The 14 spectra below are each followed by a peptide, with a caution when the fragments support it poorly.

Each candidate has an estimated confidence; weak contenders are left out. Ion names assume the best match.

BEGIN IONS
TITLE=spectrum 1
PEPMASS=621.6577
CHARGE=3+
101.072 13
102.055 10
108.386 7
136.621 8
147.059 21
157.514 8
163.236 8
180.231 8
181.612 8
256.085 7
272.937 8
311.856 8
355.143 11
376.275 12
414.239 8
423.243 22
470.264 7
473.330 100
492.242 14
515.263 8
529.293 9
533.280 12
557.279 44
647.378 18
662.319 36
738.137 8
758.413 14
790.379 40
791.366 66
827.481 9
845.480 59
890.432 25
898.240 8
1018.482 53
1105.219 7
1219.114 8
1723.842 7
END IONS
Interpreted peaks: y2 473.330 | b5 791.366 | y5 845.480 | b7 1018.482 | b4 662.319 | b6 890.432 | y5(2+) 423.243 | y3 647.378 | immonium Q 101.072 | b3 533.280 | y1 376.275 | immonium E 102.055 | y5-H2O(2+) 414.239 | b3-H2O 515.263
ID: [TMT6plex]-ESSEQ[Deamidated]VQPTC[Propionamide]PK[TMT6plex]
Chance of being right: 95%
Mass error: +0.8 ppm; Share of listed intensity explained: 61%; From protein: Tetraspanin-2 (Tspan2, Q922J6); Measured neutral mass: 1861.951 Da; Order taken from the database: E1-S3, P8-T9

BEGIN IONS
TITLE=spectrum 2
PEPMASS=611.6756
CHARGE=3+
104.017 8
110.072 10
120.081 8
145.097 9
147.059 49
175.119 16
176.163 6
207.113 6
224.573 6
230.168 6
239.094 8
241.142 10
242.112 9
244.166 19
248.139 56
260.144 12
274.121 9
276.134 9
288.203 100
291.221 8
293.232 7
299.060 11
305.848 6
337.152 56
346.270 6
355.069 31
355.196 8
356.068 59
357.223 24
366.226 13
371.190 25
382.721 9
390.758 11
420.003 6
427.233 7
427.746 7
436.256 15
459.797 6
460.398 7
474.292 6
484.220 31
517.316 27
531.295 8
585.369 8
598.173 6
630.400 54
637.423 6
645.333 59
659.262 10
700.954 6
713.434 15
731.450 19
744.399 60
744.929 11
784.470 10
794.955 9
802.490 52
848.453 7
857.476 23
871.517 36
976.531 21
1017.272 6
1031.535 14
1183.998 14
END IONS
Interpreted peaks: y2 288.203 | y6 744.399 | y5 645.333 | b4 630.400 | b6 802.490 | b3 517.316 | y7 857.476 | b7 976.531 | b5 731.450 | y1 175.119 | b5-H2O 713.434 | y8 1031.535 | b6-H2O 784.470 | y4 531.295 | whole tag 230.168
ID: [TMT6plex]-VTSLTAC[Propionamide]LVNQN[Deamidated]LR
Chance of being right: 90%
Next best: [TMT6plex]-VTSLTAC[Propionamide]LVNQ[Deamidated]NLR 5%
Mass error: +1.1 ppm; Share of listed intensity explained: 41%; From protein: Thy-1 membrane glycoprotein (Thy1, P01831); Measured neutral mass: 1832.005 Da; Order taken from the database: V1-S3, Q11-N12

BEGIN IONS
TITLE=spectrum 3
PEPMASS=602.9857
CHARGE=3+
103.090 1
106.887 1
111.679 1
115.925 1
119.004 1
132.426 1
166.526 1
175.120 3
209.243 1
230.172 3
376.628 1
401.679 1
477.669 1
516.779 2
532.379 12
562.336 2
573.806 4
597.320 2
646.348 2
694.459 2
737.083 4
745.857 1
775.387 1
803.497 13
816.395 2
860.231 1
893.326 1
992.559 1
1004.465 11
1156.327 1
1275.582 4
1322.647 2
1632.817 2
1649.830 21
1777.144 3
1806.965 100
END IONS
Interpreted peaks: y5 803.497 | y2 532.379 | b6 1004.465 | b9 1275.582 | whole tag 230.172 | y1 175.120 | b10 1632.817 | b3 646.348 | y7(2+) 516.779 | p-NH3(3+) 597.320 | b4 775.387
ID: [TMT6plex]-C[Propionamide]LEENN[Deamidated]GVDK[TMT6plex]R
Chance of being right: 95%
Mass error: +0.3 ppm; Share of listed intensity explained: 26%; Measured neutral mass: 1805.935 Da; Order taken from the database: C1-E3, N5-N6, G7-D9

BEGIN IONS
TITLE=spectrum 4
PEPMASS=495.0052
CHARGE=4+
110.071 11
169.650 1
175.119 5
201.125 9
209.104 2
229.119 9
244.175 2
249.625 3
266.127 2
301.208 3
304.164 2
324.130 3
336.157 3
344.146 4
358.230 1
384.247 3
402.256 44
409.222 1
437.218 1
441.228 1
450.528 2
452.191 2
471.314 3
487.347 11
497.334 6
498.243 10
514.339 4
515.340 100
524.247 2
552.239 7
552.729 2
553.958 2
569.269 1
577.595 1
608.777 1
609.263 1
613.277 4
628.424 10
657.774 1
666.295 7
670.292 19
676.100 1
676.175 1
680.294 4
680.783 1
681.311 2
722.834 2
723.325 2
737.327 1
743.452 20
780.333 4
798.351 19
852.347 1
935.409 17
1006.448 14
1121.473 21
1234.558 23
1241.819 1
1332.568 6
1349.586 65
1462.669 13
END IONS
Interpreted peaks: b3 515.340 | y12 1349.586 | b2 402.256 | y11 1234.558 | y10 1121.473 | b5 743.452 | y6 670.292 | y7 798.351 | y8 935.409 | y9 1006.448 | y13 1462.669 | immonium H 110.071 | a3 487.347 | b4 628.424 | y4 498.243 | ID-CO internal 201.125 | ID internal 229.119 | y12-H2O(2+) 666.295 | y10-H2O(2+) 552.239 | y12-NH3 1332.568 | b3-H2O 497.334 | y1 175.119 | DLD internal 344.146 | y7-H2O 780.333 | b2-H2O 384.247 | y9(3+) 336.157 | b1 301.208 | DAH internal 324.130 | y4(2+) 249.625 | AH internal 209.104 | y2 304.164 | y13-H2O(2+) 722.834 | y13-NH3(2+) 723.325 | HQ internal 266.127 | DAHQ internal 452.191 | y10-NH3(2+) 552.729 | y11-NH3(2+) 609.263 | LDAH internal 437.218 | y11-H2O(2+) 608.777
ID: [TMT6plex]-ATIIDLDAHQGN[Deamidated]GHER
Chance of being right: 99%
Mass error: +0.1 ppm; Share of listed intensity explained: 92%; From protein: Histone deacetylase 11 (Hdac11, Q91WA3); Measured neutral mass: 1975.992 Da; Order taken from the database: G11-N12, G13-H14

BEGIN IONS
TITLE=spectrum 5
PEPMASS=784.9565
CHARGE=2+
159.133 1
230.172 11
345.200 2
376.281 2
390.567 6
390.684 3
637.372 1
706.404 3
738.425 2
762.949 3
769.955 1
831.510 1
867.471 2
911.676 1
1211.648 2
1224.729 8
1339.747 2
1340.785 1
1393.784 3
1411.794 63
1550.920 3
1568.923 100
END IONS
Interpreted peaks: p 1568.923 | whole tag 230.172 | y7 1224.729 | y5 738.425 | y1 376.281 | y6 867.471 | b1 345.200 | b3 831.510 | y4 637.372
ID: [TMT6plex]-N[Deamidated]K[TMT6plex]ETSSSK[TMT6plex]
Chance of being right: 90%
Mass error: -2.6 ppm; Share of listed intensity explained: 58%; From protein: Breast carcinoma-amplified sequence 1 homolog (Bcas1, Q80YN3); Measured neutral mass: 1567.898 Da; Order taken from the database: none

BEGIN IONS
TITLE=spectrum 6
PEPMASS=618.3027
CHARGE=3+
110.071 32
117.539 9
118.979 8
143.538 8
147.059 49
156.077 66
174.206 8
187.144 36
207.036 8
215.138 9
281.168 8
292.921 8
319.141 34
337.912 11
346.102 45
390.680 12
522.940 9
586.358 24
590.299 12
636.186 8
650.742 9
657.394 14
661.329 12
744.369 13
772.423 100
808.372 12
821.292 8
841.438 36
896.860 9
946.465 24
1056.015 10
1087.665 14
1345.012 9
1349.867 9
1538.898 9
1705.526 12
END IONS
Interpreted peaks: b5 772.423 | y1 156.077 | y2 319.141 | immonium H 110.071 | b6 946.465 | b3 586.358 | b4 657.394 | y7-CH4SO 744.369 | y5 590.299 | y7 808.372 | y6 661.329
ID: [TMT6plex]-GLWADC[Propionamide]VM[Oxidation]ATGLYH
Chance of being right: 99%
Mass error: +0.6 ppm; Share of listed intensity explained: 49%; From protein: Claudin-11 (Cldn11, Q60771); Measured neutral mass: 1851.886 Da; Order taken from the database: G1-W3, T10-L12

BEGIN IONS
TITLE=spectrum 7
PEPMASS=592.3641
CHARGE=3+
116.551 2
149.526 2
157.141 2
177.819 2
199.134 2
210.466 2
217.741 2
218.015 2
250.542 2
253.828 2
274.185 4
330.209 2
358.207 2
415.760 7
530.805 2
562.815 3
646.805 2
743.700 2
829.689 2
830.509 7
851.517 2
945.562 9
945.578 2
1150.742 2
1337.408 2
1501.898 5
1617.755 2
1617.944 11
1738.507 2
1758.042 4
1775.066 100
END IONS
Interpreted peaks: nothing assigned
ID: unassigned
Measured neutral mass: 1774.070 Da

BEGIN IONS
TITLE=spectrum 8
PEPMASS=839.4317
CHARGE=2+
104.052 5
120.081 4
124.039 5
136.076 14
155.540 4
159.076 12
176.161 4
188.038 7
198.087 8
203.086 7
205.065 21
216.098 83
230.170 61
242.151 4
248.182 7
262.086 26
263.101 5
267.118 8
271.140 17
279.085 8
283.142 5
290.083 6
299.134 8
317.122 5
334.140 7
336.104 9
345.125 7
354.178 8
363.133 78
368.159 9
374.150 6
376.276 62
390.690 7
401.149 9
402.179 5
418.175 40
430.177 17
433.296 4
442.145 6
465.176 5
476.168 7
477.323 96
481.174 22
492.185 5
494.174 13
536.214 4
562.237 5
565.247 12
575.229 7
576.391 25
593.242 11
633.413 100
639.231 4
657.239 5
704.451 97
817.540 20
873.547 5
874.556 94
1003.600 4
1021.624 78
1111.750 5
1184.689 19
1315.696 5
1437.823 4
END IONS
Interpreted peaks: y4 633.413 | y5 704.451 | y2 477.323 | y7 874.556 | b3 216.098 | y8 1021.624 | b4 363.133 | y1 376.276 | whole tag 230.170 | GGM[Oxidation] internal 262.086 | y3 576.391 | GM[Oxidation] internal 205.065 | y6 817.540 | y9 1184.689 | b5-CH4SO 430.177 | immonium Y 136.076 | b5 494.174 | b2 159.076 | b6-CH4SO 593.242 | YFG internal 368.159 | GM[Oxidation]M internal 336.104 | b3-H2O 198.087 | M[Oxidation]M internal 279.085 | b4-CH4SO 299.134 | b4-H2O 345.125 | b5-H2O 476.168 | M[Oxidation]MY internal 442.145 | immonium M 104.052 | b6 657.239 | immonium F 120.081 | b6-H2O 639.231 | GLA internal 242.151
ID: TGGM[Oxidation]MYFGLAGVTK[TMT6plex]
Chance of being right: 98%
Mass error: +1.2 ppm; Share of listed intensity explained: 80%; From protein: Disco-interacting protein 2 homolog B (Dip2b, Q3UH60); Measured neutral mass: 1676.849 Da; Order taken from the database: T1-G2

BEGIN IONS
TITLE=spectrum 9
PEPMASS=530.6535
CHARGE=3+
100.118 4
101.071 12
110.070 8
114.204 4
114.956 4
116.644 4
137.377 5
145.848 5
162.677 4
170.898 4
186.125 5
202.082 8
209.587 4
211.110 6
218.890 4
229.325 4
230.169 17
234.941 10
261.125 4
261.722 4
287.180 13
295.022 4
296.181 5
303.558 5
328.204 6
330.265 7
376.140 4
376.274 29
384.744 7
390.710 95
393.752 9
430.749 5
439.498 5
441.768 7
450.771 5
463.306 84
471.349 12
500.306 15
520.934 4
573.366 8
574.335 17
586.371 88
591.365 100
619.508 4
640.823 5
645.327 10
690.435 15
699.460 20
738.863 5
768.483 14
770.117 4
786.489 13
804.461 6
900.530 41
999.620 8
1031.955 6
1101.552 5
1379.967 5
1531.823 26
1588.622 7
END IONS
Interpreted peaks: y3 591.365 | b3 586.371 | y2 463.306 | b6 900.530 | y1 376.274 | b4 699.460 | whole tag 230.169 | y3-NH3 574.335 | y4 690.435 | b7(2+) 500.306 | b5-H2O 768.483 | y3-H2O(2+) 287.180 | b5 786.489 | b2 471.349 | immonium Q 101.071 | b5(2+) 393.752 | SN internal 202.082 | b6-H2O(2+) 441.768 | a1 330.265 | b5-H2O(2+) 384.744 | y3(2+) 296.181 | b6(2+) 450.771
ID: K[TMT6plex]LDLSNVQSK[TMT6plex]
Chance of being right: 90%
Mass error: -10.5 ppm; Share of listed intensity explained: 63%; Measured neutral mass: 1588.939 Da; Order taken from the database: K1-L2

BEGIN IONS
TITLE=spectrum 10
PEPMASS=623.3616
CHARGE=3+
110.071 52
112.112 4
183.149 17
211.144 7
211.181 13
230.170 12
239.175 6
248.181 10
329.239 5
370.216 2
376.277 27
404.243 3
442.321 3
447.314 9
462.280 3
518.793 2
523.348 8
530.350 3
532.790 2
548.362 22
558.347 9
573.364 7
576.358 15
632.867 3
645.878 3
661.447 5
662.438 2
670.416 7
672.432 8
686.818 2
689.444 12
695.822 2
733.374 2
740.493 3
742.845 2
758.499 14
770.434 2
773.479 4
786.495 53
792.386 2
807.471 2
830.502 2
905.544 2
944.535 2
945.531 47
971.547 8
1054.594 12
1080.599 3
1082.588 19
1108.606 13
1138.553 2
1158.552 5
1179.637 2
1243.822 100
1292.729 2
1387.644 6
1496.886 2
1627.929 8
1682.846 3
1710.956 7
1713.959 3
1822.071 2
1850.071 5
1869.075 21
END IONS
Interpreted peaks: y5 786.495 | immonium H 110.071 | b7 945.531 | y1 376.277 | b8 1082.588 | PI-CO internal 183.149 | y3 576.358 | y4 689.444 | whole tag 230.170 | a8 1054.594 | y3-H2O 558.347 | y2 447.314 | b4 672.432 | PI internal 211.144 | b3 573.364 | b1 329.239 | b5 773.479 | b2 442.321 | y6(2+) 462.280 | b10 1292.729 | b8-H2O(2+) 532.790 | y12(2+) 770.434 | y6-H2O 905.544 | b6 830.502 | b9 1179.637
ID: [TMT6plex]-VIMVTGDHPIT[Formyl]AK[TMT6plex]
Chance of being right: 90%
Mass error: -0.7 ppm; Share of listed intensity explained: 52%; Measured neutral mass: 1867.063 Da; Order taken from the database: none

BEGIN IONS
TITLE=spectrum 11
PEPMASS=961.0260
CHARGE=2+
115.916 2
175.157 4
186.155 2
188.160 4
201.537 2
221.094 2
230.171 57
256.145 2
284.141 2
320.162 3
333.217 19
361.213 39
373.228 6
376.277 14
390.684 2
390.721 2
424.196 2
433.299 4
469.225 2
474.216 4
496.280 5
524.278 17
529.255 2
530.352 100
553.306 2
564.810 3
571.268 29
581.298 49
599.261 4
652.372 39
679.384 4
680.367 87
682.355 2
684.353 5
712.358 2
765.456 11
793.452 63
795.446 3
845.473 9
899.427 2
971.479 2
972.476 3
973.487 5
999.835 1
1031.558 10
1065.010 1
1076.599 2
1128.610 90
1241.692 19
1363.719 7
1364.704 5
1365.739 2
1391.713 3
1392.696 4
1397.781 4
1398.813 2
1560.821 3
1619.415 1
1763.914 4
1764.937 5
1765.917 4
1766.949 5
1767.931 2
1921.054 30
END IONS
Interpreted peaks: y3 530.352 | y8 1128.610 | b4 680.367 | b5 793.452 | whole tag 230.171 | b3 581.298 | a4 652.372 | b1 361.213 | p 1921.054 | y9 1241.692 | a1 333.217 | b2 524.278 | y1 376.277 | a5 765.456 | y7 1031.558 | y6 845.473 | a10 1363.719 | a2 496.280 | PWN[Ammonia-loss]AF internal 599.261 | y11 1397.781 | y2 433.299 | b10 1391.713 | YGV internal 320.162 | y8(2+) 564.810 | PW-CO internal 256.145 | PW internal 284.141 | a3 553.306 | YG internal 221.094
ID: [TMT6plex]-MYGVLPWN[Ammonia-loss]AFPGK[TMT6plex]
Chance of being right: 70%
Measured neutral mass: 1920.037 Da

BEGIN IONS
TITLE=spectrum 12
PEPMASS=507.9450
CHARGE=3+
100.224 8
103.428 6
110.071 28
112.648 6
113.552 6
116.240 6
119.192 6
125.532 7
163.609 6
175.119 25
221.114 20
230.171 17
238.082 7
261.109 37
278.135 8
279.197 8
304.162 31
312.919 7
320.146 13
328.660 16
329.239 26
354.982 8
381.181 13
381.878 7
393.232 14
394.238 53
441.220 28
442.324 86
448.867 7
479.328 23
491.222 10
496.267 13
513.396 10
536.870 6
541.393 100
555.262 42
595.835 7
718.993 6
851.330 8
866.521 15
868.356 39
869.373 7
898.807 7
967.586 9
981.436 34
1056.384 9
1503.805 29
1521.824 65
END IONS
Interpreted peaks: b3 541.393 | b2 442.324 | p 1521.824 | y4 555.262 | y7 868.356 | y8 981.436 | y2 304.162 | y3 441.220 | immonium H 110.071 | b1 329.239 | y1 175.119 | y3(2+) 221.114 | whole tag 230.171 | y5(2+) 328.660 | b6 866.521 | y5-NH3(2+) 320.146 | y8(2+) 491.222 | a3 513.396 | y7-NH3 851.330 | y4(2+) 278.135
ID: [TMT6plex]-VLVLD[Dehydrated]DTNHER
Chance of being right: 45%
Next best: [TMT6plex]-VLVLDD[Dehydrated]TNHER 45%
From protein: 2',3'-cyclic-nucleotide 3'-phosphodiesterase (Cnp, P16330); Measured neutral mass: 1520.813 Da

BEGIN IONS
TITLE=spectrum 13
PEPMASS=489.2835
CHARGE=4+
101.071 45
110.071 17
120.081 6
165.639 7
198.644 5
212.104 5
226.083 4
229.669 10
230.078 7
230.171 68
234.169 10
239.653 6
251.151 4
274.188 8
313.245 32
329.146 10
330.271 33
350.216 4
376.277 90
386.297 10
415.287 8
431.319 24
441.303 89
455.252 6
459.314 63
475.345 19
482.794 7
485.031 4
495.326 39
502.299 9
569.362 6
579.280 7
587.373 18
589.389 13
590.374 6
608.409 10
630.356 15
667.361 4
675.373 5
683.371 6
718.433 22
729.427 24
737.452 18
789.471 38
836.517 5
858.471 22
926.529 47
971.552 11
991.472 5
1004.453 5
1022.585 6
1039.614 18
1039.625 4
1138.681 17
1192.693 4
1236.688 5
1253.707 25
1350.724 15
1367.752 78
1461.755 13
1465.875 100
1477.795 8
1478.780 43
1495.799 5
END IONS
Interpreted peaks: y1 376.277 | b2-H2O 441.303 | y10 1367.752 | whole tag 230.171 | b2 459.314 | y6 926.529 | immonium Q 101.071 | y11-NH3 1478.780 | y5 789.471 | a1 330.271 | y9 1253.707 | a2 431.319 | y4 718.433 | y2 475.345 | y7 1039.614 | b3 587.373 | immonium H 110.071 | y8 1138.681 | y10-NH3 1350.724 | y3 589.389 | NDV internal 329.146 | y11-H2O 1477.795 | ND internal 230.078 | b3-H2O 569.362 | y6-NH3(2+) 455.252 | y7-NH3 1022.585 | b10(2+) 683.371 | y11 1495.799 | y10-H2O(2+) 675.373 | b9 1236.688 | LH internal 251.151 | p-NH3(4+) 485.031
ID: K[TMT6plex]TQNDVLHAENVK[TMT6plex]
Chance of being right: 60%
Next best: [TMT6plex]-KTQNDVLHAENVK[TMT6plex] 35%
From protein: Radixin (Rdx, P26043); Measured neutral mass: 1953.105 Da

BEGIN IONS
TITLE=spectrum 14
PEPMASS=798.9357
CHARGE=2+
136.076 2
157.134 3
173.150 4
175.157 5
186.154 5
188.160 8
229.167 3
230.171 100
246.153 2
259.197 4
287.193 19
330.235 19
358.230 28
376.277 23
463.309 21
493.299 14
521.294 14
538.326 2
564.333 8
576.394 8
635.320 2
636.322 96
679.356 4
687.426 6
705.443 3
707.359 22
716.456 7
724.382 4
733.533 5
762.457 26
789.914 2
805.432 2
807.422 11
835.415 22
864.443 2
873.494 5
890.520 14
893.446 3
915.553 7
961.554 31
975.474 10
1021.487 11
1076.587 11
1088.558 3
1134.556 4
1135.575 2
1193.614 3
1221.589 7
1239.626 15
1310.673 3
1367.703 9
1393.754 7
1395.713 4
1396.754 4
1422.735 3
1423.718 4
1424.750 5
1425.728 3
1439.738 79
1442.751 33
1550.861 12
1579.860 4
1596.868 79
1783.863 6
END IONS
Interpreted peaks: whole tag 230.171 | b4 636.322 | p 1596.868 | y7 961.554 | b2 358.230 | y5 762.457 | y1 376.277 | b6 835.415 | b5 707.359 | y2 463.309 | b1 287.193 | a2 330.235 | y9 1239.626 | b3 521.294 | a3 493.299 | y6 890.520 | y8 1076.587 | a6 807.422 | b8 1021.487 | y3 576.394 | b10 1221.589 | y4-H2O 687.426 | y6-NH3 873.494 | a1 259.197 | b9 1134.556 | y4 705.443 | y10 1310.673 | immonium Y 136.076
ID: [TMT6plex]-GAYDAQGT[Formyl]LSK[TMT6plex]
Chance of being right: 90%
Mass error: +0.5 ppm; Share of listed intensity explained: 70%; Measured neutral mass: 1595.857 Da; Order taken from the database: none

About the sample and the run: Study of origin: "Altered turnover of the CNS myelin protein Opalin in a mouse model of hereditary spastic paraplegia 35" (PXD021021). The sample derives from Mus musculus. The proteins were cleaved with trypsin. Analysis was carried out on LTQ Orbitrap Velos. Note that fragments of known charge are reported as if singly charged.